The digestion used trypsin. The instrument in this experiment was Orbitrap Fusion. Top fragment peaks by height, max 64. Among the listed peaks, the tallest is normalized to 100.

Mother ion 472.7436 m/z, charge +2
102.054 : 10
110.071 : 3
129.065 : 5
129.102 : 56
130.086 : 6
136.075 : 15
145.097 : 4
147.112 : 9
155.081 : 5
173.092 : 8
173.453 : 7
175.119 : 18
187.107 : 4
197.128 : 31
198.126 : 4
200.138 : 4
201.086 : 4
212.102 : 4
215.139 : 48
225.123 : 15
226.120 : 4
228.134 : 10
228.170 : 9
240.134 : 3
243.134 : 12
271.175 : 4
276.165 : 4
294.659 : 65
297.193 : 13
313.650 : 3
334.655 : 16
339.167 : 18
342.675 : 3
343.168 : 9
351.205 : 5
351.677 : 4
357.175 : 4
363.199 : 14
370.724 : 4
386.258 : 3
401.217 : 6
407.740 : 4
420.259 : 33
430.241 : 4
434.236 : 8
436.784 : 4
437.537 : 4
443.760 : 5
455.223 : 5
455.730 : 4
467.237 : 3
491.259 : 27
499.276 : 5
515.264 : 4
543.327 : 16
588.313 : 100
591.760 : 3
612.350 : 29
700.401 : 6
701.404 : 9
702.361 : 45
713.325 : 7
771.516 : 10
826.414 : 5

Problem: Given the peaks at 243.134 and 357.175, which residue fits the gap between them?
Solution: Gap 114.041: asparagine (N), residue mass 114.043.

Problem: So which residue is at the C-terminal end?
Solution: Arginine (R)

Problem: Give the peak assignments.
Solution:
y1 175.119
y2 276.165
y3 363.199
y4 434.236
y5 491.259
y6 588.313
y6++ 294.659
y7 702.361
y7++ 351.677
b2 243.134
b3 357.175
y7-H2O++ 342.675
y7-NH3++ 343.168
b2-H2O 225.123
b3-H2O 339.167
a1 102.054
a2 215.139
internal-GA 129.065
internal-PG 155.081
internal-IN-CO 200.138
internal-NP 212.102
internal-PGA 226.120
internal-IN 228.134

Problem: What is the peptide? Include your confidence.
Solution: EINPGASTR
How sure: 99%